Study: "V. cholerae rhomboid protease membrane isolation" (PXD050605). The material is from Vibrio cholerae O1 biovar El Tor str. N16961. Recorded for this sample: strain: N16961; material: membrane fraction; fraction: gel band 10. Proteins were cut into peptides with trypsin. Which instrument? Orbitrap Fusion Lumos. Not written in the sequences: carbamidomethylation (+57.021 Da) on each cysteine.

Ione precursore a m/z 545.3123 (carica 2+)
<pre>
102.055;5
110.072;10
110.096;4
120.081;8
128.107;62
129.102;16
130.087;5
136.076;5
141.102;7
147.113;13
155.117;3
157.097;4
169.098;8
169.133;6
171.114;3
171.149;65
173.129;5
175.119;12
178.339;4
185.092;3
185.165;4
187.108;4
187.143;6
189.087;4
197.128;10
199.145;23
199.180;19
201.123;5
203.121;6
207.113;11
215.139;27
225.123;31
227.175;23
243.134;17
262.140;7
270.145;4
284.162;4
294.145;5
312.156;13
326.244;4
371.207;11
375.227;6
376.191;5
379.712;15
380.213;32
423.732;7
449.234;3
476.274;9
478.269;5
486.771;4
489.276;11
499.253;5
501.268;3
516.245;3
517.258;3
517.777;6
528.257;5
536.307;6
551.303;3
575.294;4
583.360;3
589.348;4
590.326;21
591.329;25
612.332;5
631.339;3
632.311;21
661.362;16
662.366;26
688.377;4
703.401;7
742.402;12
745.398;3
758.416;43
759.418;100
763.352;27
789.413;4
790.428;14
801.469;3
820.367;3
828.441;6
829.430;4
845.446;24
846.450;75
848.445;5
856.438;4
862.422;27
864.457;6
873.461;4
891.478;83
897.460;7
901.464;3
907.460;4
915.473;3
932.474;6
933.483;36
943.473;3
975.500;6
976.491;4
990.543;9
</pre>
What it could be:
1. VVTSNLTIDK, probability 99%
Monoisotopic mass: 1088.6077 Da; Error: +2.1 ppm; Share of listed intensity explained: 22%; Bonds covered: 9 of 9; Species: Vibrio cholerae; Precursor neutral mass: 1088.610 Da; Order not fixed by the main ion series: none
Ion assignments:
147.11 → y1
262.14 → y2
375.23 → y3
476.27 → y4
589.35 → y5
703.40 → y6
790.43 → y7
891.48 → y8
990.54 → y9
199.15 → b2
501.27 → b5
129.10 → y1-H2O
130.09 → y1-NH3
873.46 → y8-H2O
486.77 → y9-H2O 2+
171.15 → a2
536.31 → parent-H2O 2+